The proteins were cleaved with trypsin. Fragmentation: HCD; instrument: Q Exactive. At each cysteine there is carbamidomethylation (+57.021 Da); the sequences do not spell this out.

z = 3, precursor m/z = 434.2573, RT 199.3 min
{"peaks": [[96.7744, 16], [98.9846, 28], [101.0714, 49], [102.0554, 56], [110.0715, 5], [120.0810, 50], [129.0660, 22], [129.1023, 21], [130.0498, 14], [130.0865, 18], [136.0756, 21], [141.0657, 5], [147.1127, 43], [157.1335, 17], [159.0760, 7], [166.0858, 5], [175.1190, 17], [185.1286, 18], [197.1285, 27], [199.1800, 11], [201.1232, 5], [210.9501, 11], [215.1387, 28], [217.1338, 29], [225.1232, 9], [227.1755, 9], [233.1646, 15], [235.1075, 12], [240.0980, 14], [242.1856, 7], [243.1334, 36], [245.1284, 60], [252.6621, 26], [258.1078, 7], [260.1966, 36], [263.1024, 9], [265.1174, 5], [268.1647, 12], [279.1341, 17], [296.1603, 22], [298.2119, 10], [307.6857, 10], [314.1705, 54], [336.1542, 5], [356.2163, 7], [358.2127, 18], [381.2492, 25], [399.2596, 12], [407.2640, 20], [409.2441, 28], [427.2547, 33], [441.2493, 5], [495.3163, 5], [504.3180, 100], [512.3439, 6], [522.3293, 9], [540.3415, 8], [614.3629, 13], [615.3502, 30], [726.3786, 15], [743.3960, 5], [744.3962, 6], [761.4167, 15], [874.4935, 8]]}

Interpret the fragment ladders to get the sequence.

Charge 3+ and m/z 434.2573 put the neutral mass of the precursor at 1299.750 Da.

y series from the C-terminal end, starting value H2O + H+ (19.018):
y1 147.1127: +128.0949 = K
y2 260.1966: +113.0839 = L/I
y3 407.2640: +147.0674 = F
y4 504.3180: +97.0540 = P
y6 761.4167: +257.0987 = a mass that would fit A + W, or C(+57.02) + P, or E + Q
y7 874.4935: +113.0768 = L/I
From the end of the y ladder to the whole peptide (MH+): 426.26 = a gap (residues unknown)

From a start of one proton (1.007), the b ions read from the N-terminal end:
b2 243.1334: +242.1261 = a mass that would fit E + L/I, or K + N
b3 314.1705: +71.0371 = A
b4 427.2547: +113.0842 = L/I
b5 540.3415: +113.0868 = L/I

Combined: [242.1261]ALL[257.0987]PFLK. These steps give only the mass of each gap. L = Leu or Ile.

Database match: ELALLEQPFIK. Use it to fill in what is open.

The gap of 242.1261 is EL, calculated 242.127.
The gap of 257.0987 is EQ, calculated 257.101.
The whole peptide comes to 1299.744 Da, against 1299.750 measured.

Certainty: 99%
Explained peaks: y4 at 504.3180 | internal PF at 245.1284 | a1 at 102.0554 | b3 at 314.1705 | imm. F at 120.0810 | imm. Q at 101.0714 | y1 at 147.1127 | y2 at 260.1966 | b2 at 243.1334 | b4 at 427.2547 | y5-17 at 615.3502 | internal PF-28 at 217.1338 | b4-18 at 409.2441 | a2 at 215.1387 | y4^2 at 252.6621 | b3-18 at 296.1603 | y1-18 at 129.1023 | y3 at 407.2640 | y1-17 at 130.0865 | internal LA at 185.1286 | internal PFI at 358.2127 | internal LA-28 at 157.1335 | y6 at 761.4167 | internal EQ-18 at 240.0980 | a4 at 399.2596 | internal LL-28 at 199.1800 | internal LAL at 298.2119 | b5-18 at 522.3293 | internal LL at 227.1755 | b2-18 at 225.1232 | b5 at 540.3415 | y7 at 874.4935 | internal EQ at 258.1078 | internal LLE at 356.2163 | y2-18 at 242.1856 | a5 at 512.3439 | y6-17 at 744.3962